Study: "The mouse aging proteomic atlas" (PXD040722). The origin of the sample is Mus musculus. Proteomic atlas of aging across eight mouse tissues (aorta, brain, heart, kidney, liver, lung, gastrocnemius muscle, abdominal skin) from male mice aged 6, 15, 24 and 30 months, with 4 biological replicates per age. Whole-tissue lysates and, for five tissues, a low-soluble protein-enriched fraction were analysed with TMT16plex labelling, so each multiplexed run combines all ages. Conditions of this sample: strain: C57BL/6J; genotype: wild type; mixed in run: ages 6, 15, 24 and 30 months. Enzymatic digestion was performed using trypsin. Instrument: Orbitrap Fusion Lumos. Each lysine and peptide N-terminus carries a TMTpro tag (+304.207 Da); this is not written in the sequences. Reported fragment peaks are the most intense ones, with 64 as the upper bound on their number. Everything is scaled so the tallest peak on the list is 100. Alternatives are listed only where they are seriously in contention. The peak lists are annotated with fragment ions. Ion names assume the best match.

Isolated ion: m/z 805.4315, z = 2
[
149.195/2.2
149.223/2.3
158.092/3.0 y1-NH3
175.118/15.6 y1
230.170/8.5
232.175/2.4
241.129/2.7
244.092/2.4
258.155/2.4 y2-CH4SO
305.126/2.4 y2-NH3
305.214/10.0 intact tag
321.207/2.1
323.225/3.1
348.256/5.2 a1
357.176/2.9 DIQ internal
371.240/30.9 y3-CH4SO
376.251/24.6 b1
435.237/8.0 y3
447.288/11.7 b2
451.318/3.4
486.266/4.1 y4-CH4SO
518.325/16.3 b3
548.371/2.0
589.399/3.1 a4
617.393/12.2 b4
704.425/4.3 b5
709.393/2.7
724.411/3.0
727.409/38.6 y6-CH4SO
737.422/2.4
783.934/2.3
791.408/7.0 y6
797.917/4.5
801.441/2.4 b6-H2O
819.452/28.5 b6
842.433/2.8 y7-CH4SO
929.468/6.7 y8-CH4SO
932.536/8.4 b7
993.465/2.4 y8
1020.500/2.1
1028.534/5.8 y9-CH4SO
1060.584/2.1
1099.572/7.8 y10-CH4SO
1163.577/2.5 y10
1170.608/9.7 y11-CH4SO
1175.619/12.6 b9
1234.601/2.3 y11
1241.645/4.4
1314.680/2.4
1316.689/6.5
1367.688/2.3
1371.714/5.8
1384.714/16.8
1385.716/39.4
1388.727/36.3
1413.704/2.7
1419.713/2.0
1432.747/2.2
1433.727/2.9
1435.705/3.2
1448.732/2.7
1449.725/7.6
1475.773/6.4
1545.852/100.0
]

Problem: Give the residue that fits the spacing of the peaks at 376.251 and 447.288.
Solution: Spacing 71.037 -> alanine (A), residue mass 71.037.

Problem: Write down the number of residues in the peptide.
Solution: 12 residues in total.

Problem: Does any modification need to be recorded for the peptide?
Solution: Yes, the peptide is modified: oxidation on M11.

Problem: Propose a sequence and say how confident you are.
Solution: AAAVSDIQDLM[Oxidation]R
Match probability: 99%

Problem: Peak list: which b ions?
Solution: b1, b2, b3, b4, b5, b6, b7 and b9.

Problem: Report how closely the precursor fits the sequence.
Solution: Expected m/z 805.4306; deviation +1.1 ppm.

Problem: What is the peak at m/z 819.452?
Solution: m/z 819.452 is assigned as b6, that is, the first 6 residues (AAAVSD), charge 1+.

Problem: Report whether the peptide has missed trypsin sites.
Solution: None.